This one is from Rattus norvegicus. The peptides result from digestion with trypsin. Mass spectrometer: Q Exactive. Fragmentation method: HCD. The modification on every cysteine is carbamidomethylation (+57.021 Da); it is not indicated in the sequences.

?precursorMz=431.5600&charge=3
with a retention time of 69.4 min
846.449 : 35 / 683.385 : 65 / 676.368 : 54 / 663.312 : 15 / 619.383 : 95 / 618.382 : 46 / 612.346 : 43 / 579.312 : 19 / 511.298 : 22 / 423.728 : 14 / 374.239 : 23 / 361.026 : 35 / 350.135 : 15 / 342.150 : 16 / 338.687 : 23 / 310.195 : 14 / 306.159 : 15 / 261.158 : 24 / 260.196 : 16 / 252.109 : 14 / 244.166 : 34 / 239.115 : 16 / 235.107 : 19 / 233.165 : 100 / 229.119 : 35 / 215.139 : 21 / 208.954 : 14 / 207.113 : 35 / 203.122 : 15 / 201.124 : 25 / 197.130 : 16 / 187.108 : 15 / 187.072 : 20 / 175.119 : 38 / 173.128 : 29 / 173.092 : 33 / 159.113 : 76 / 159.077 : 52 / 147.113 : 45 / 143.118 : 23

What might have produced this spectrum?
{"FLDAYATHNIK": "99%"}

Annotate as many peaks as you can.
y1	147.113
a2	233.165
y2	260.196
b2	261.158
internal-DAY	350.135
y3	374.239
y7++	423.728
y4	511.298
y5	612.346
b6-H2O	663.312
y6	683.385
y7	846.449

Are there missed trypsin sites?
Zero missed sites.

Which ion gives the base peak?
m/z 233.165 is identified as a2, representing the first 2 residues (FL), charge 1+, minus CO.

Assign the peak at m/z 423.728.
The m/z 423.728 peak is y7++, meaning the last 7 residues (YATHNIK), charge 2+.